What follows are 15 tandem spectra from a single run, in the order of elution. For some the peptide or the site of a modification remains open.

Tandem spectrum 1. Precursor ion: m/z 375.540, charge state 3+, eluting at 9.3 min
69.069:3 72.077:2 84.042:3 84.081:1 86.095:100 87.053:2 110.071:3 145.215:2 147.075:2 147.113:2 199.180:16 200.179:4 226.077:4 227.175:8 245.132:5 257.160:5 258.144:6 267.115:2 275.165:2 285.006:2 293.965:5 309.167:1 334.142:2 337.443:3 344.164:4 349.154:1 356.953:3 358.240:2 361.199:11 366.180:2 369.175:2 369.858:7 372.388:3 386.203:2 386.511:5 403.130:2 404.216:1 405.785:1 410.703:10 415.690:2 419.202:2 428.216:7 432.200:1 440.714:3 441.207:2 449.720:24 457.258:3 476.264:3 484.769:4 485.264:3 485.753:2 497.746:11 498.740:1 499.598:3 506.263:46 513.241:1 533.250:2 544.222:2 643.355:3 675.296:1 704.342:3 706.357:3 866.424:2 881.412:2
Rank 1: ILGHK(carb)EEQK, probability 0.85
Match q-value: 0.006
Matched peaks: y1 = 147.113 | y3 = 404.216 | y4 = 533.250 | y7²⁺ = 449.720 | y8²⁺ = 506.263 | b2 = 227.175 | b6²⁺ = 361.199 | y2-H2O = 257.160 | y2-NH3 = 258.144 | y3-H2O = 386.203 | y5-NH3²⁺ = 344.164 | y7-NH3 = 881.412 | y7-H2O²⁺ = 440.714 | y7-NH3²⁺ = 441.207 | y8-NH3²⁺ = 497.746 | a2 = 199.180 | parent-NH3³⁺ = 369.858 | internal HK(carb) = 309.167 | imm. K-NH3 = 84.081 | imm. L/I = 86.095 | imm. H = 110.071

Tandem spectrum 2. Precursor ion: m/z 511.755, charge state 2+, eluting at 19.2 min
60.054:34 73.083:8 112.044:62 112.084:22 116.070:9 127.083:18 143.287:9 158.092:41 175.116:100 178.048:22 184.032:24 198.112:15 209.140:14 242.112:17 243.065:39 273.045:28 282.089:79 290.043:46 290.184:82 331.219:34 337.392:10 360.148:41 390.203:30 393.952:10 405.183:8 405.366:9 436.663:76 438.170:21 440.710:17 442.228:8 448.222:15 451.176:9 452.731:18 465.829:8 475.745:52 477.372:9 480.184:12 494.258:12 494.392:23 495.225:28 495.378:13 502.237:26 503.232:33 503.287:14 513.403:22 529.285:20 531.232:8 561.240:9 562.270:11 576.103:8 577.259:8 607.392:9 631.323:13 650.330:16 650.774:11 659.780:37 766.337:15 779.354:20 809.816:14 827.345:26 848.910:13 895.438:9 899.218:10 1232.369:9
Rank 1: (fo)-VNYATDRR, probability 0.90
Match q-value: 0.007
Matched peaks: y1 = 175.116 | y2 = 331.219 | y7 = 895.438 | y7²⁺ = 448.222 | b2 = 242.112 | b3 = 405.183 | b5 = 577.259 | y1-NH3 = 158.092 | y4-H2O = 529.285 | parent-NH3²⁺ = 503.232

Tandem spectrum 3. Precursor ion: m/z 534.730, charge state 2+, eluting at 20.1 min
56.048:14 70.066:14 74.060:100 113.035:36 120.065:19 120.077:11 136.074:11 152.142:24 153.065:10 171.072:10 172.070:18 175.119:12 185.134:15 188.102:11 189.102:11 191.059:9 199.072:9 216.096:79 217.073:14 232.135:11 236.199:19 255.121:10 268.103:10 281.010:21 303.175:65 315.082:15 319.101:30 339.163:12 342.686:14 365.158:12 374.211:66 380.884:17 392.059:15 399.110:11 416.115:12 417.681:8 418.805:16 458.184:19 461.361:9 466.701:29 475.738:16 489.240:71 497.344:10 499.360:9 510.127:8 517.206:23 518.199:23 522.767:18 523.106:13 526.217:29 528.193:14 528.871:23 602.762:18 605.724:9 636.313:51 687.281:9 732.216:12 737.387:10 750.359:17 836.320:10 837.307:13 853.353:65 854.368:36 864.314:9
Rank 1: TNCNFDAAGR, probability 0.99
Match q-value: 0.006
Matched peaks: y1 = 175.119 | y2 = 232.135 | y3 = 303.175 | y4 = 374.211 | y5 = 489.240 | y6 = 636.313 | y7 = 750.359 | y8 = 853.353 | b2 = 216.096 | b3 = 319.101 | b8 = 837.307 | y8-NH3 = 836.320 | b2-NH3 = 199.072 | b4-NH3 = 416.115 | a1 = 74.060 | a2 = 188.102 | parent-NH3²⁺ = 526.217 | imm. F = 120.077

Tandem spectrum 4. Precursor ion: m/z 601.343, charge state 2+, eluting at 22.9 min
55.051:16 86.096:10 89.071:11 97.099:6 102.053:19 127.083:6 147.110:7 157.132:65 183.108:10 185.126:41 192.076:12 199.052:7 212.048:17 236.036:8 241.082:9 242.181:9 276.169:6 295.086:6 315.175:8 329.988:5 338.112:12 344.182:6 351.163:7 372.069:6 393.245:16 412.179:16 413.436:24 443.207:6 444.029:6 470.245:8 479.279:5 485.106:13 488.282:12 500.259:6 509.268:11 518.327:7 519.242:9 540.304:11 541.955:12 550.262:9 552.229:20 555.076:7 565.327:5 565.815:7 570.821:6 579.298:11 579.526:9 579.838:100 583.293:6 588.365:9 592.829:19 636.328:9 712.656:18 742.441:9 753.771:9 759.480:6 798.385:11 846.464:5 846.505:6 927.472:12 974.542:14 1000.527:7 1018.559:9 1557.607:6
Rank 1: AIEEK(carb)AELKK, probability 0.50
Matched peaks: y1 = 147.110 | y5 = 588.365 | y8²⁺ = 509.268 | y9²⁺ = 565.815 | b2 = 185.126 | b4 = 443.207 | b8 = 927.472 | y6-NH3 = 742.441 | y8-NH3 = 1000.527 | a2 = 157.132 | parent-NH3²⁺ = 592.829 | imm. L/I = 86.096 | imm. E = 102.053

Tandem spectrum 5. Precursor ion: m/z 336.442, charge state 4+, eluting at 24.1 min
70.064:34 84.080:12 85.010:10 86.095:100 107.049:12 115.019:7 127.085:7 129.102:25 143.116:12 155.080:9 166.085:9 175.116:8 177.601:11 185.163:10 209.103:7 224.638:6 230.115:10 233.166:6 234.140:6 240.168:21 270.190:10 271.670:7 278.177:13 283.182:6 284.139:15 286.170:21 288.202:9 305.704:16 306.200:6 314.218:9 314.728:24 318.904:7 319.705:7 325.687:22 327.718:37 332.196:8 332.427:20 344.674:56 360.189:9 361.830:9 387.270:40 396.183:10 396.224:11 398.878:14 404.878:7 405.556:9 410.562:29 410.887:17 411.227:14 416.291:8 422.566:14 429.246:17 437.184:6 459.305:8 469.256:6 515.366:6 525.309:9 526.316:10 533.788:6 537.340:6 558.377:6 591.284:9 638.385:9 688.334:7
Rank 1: IK(carb)EKLPGYHSK, probability 0.40; alternatively (carb)-IKEKLPGYHSK, probability 0.25; alternatively IKEK(carb)LPGYHSK, probability 0.20
The peaks do not settle the modification site.
Matched peaks for the first candidate: y2 = 234.140 | y5 = 591.284 | y6 = 688.334 | y6²⁺ = 344.674 | y6³⁺ = 230.115 | y10³⁺ = 410.562 | b4²⁺ = 271.670 | y1-H2O = 129.102 | b3-H2O = 396.224 | b4-NH3 = 525.309 | b5-NH3 = 638.385 | imm. P = 70.064 | imm. K-NH3 = 84.080 | imm. L/I = 86.095

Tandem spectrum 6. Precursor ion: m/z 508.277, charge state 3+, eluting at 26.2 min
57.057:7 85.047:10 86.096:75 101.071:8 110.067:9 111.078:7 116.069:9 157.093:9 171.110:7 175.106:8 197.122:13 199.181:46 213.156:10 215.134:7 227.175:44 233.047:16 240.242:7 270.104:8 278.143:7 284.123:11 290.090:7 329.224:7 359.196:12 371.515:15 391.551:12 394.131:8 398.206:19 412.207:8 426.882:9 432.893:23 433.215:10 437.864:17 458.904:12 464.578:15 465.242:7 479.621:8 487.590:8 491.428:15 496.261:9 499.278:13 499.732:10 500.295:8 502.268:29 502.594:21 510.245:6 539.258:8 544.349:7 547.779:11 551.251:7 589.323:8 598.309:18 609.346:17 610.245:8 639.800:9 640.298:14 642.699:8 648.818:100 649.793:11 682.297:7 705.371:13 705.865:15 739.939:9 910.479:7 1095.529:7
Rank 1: ILTTGQNGELHPSR, probability 0.45
Matched peaks: y4 = 496.261 | y5 = 609.346 | y7²⁺ = 398.206 | y10²⁺ = 547.779 | y12²⁺ = 648.818 | y13²⁺ = 705.371 | b2 = 227.175 | y10-NH3²⁺ = 539.258 | y12-NH3²⁺ = 640.298 | a2 = 199.181 | parent-H2O³⁺ = 502.268 | parent-NH3³⁺ = 502.594 | imm. L/I = 86.096 | imm. Q = 101.071

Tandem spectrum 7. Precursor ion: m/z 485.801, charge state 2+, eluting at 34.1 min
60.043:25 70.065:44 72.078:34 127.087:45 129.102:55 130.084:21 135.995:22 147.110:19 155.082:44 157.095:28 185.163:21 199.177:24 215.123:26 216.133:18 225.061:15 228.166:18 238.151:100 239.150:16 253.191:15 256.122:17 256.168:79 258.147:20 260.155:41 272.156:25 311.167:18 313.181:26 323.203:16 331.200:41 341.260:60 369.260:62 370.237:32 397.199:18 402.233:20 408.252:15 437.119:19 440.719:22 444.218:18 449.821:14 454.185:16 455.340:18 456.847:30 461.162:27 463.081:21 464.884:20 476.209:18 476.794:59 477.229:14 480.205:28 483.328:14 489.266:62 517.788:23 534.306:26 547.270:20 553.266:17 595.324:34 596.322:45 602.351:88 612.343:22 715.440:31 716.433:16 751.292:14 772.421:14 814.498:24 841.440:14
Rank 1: K(fo)VIISAPSK, probability 0.60; alternatively (fo)-KVIISAPSK, probability 0.30
The peaks do not settle the modification site.
Matched peaks for the first candidate: y3 = 331.200 | y4 = 402.233 | y5 = 489.266 | y6 = 602.351 | y7 = 715.440 | y8 = 814.498 | b2 = 256.168 | y1-NH3 = 130.084 | y2-H2O = 216.133 | y3-H2O = 313.181 | b2-H2O = 238.151 | a1 = 129.102 | a2 = 228.166 | a3 = 341.260 | parent-H2O²⁺ = 476.794 | imm. P = 70.065 | imm. V = 72.078

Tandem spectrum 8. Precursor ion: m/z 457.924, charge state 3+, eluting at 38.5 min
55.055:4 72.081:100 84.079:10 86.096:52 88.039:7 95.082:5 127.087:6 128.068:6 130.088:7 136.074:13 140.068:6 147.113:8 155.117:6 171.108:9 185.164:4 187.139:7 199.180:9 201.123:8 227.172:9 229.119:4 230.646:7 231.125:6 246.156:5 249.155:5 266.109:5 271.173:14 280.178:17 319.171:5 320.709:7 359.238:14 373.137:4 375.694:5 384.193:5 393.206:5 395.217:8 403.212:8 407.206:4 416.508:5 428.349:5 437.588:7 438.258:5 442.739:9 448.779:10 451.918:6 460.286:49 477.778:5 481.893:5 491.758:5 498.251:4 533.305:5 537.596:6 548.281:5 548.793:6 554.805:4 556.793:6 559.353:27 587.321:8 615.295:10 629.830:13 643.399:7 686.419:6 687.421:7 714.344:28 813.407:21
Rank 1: AVK(carb)EGGEVVTIAR, probability 0.25; alternatively (carb)-AVKEGGEVVTIAR, probability 0.05
The peaks do not settle the modification site.
Matched peaks for the first candidate: y2 = 246.156 | y3 = 359.238 | y4 = 460.286 | y4²⁺ = 230.646 | y5 = 559.353 | y5²⁺ = 280.178 | b7 = 714.344 | b8 = 813.407 | b8²⁺ = 407.206 | y5-H2O²⁺ = 271.173 | y6-H2O²⁺ = 320.709 | y9-NH3²⁺ = 442.739 | b11-H2O²⁺ = 554.805 | parent-H2O³⁺ = 451.918 | internal VT = 201.123 | internal EV = 229.119 | imm. V = 72.081 | imm. L/I = 86.096

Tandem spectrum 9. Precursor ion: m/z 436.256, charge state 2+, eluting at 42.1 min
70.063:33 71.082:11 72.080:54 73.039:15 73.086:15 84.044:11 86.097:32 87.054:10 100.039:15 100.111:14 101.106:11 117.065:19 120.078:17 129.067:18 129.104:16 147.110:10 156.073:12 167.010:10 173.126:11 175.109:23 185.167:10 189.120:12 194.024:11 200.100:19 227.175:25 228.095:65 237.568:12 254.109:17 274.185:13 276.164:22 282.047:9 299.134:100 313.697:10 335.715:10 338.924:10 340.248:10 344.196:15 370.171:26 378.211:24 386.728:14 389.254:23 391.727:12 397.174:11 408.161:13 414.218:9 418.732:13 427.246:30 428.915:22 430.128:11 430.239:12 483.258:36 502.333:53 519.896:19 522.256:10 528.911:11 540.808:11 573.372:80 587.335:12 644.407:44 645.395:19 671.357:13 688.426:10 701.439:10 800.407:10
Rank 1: (fo)-AQAALLTR, probability 0.90
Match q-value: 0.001
Matched peaks: y2 = 276.164 | y3 = 389.254 | y4 = 502.333 | y5 = 573.372 | y6 = 644.407 | b1 = 100.039 | b2 = 228.095 | b3 = 299.134 | b4 = 370.171 | b5 = 483.258 | y6-H2O²⁺ = 313.697 | a2 = 200.100 | parent-H2O²⁺ = 427.246 | internal LL = 227.175 | imm. Q-NH3 = 84.044 | imm. L/I = 86.097

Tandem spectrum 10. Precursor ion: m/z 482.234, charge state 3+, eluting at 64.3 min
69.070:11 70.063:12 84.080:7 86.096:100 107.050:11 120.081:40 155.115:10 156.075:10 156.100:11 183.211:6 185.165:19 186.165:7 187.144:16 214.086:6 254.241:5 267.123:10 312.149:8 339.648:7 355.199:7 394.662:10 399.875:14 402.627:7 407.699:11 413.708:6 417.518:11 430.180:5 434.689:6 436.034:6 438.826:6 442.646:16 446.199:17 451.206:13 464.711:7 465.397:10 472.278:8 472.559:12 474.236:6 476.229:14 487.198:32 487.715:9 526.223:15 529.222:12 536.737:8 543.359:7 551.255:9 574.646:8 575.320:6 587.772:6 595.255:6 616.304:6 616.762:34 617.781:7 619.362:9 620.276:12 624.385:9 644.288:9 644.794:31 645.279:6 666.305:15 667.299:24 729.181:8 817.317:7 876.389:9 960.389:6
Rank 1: none found

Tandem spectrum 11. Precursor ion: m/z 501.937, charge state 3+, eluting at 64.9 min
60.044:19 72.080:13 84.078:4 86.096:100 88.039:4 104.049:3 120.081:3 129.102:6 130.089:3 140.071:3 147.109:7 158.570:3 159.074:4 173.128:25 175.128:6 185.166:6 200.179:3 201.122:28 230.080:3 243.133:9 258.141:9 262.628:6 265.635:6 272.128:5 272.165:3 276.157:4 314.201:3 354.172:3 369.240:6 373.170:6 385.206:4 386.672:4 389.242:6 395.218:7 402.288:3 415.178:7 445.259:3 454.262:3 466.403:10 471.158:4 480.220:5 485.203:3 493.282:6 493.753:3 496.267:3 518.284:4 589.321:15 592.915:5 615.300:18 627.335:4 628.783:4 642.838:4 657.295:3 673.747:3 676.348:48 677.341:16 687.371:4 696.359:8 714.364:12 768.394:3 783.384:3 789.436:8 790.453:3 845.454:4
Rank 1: unassigned

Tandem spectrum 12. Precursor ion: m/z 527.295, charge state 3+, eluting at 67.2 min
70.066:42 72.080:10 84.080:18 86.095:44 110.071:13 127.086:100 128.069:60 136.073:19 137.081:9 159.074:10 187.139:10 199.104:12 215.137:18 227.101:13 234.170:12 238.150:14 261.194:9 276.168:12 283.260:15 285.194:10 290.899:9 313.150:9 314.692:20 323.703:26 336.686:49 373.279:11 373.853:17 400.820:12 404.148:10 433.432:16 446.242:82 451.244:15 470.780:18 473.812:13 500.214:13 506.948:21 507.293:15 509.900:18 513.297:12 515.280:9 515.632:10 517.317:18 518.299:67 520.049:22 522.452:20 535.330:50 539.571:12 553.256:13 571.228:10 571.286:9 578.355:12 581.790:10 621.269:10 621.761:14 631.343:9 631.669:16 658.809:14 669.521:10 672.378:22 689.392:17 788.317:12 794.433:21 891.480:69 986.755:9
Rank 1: unidentified

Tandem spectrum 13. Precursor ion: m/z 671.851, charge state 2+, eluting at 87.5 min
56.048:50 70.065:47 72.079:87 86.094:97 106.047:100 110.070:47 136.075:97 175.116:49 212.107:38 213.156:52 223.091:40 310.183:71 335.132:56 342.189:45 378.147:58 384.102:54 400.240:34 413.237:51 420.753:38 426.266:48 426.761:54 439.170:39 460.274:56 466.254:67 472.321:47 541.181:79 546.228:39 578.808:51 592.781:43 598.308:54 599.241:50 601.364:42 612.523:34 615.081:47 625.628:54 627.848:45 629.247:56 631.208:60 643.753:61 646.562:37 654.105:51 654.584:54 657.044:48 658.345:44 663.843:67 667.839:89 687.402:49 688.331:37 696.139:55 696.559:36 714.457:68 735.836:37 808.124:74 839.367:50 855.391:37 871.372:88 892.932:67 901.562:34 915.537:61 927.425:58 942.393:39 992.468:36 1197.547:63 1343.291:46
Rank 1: (fo)-WYNHIEALLR, probability 0.80
Matched peaks: y1 = 175.116 | y4 = 472.321 | y5 = 601.364 | y6 = 714.457 | y7²⁺ = 426.266 | b2 = 378.147 | b4 = 629.247 | b6 = 871.372 | b7 = 942.393 | imm. L/I = 86.094 | imm. H = 110.070 | imm. Y = 136.075

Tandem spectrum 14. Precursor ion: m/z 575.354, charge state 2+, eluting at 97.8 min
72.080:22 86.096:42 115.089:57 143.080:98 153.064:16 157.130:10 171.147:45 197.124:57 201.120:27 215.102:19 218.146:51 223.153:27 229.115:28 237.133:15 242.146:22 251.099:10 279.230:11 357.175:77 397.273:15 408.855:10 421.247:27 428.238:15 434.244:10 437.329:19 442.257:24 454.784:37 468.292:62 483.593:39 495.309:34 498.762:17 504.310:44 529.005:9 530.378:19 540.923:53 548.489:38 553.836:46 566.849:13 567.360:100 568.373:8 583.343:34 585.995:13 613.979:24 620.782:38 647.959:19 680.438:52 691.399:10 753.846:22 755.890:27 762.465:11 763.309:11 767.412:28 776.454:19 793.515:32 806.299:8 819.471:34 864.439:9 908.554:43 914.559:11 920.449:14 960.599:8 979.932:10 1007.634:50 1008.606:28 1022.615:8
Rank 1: (carb)-VVDLIVHIAK, probability 0.90
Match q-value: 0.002
Matched peaks: y2 = 218.146 | y4 = 468.292 | y5 = 567.360 | y6 = 680.438 | y7 = 793.515 | y7²⁺ = 397.273 | y8 = 908.554 | y8²⁺ = 454.784 | y9 = 1007.634 | y9²⁺ = 504.310 | b1 = 143.080 | b2 = 242.146 | b3 = 357.175 | b5 = 583.343 | b7 = 819.471 | y2-NH3 = 201.120 | y9-H2O²⁺ = 495.309 | b8-H2O = 914.559 | a1 = 115.089 | parent-NH3²⁺ = 566.849 | internal VD = 215.102 | internal VH = 237.133 | imm. V = 72.080 | imm. L/I = 86.096

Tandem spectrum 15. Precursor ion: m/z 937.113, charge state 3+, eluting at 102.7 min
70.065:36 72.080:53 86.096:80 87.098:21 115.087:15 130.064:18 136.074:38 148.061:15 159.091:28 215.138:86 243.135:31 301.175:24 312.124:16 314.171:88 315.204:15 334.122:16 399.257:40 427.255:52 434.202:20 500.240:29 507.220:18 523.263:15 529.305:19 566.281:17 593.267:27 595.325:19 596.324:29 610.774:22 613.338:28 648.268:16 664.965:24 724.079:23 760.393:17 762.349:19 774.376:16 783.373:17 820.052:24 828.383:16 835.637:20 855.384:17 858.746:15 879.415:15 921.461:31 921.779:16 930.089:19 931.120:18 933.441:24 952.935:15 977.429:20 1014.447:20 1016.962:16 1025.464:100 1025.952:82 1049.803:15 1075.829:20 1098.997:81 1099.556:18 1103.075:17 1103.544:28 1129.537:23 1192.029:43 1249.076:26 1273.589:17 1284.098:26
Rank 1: EIALWFPEGTVNWQSNAHPWIYE plus a sodium ion in place of a proton (+21.982 Da), site not determined, probability 0.40
Matched peaks: y1 = 148.061 | y17²⁺ = 1025.464 | y18²⁺ = 1098.997 | y19²⁺ = 1192.029 | y21²⁺ = 1284.098 | b2 = 243.135 | b3 = 314.171 | b4 = 427.255 | b5 = 613.338 | b6 = 760.393 | y17-NH3²⁺ = 1016.962 | b5-H2O = 595.325 | a2 = 215.138 | parent-H2O³⁺ = 931.120 | imm. P = 70.065 | imm. V = 72.080 | imm. L/I = 86.096 | imm. Y = 136.074 | imm. W = 159.091

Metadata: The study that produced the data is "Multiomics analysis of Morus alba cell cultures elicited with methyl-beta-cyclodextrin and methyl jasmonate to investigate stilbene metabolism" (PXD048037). Source organism: Morus alba. Morus alba cell suspension cultures were elicited with methyl-beta-cyclodextrin plus methyl jasmonate to study stilbene biosynthesis. Elicited and control cultures were sampled over a time course, and label-free proteomics was run at 24, 48 and 72 hours alongside RNA-seq used to reannotate the genome. Recorded for this sample: material: suspension culture cells; extract: total protein, phenol extraction, tryptic digest. Proteolysis was carried out with trypsin. Fragmentation was carried out by CID, with 6550 iFunnel Q-TOF LC/MS as the instrument.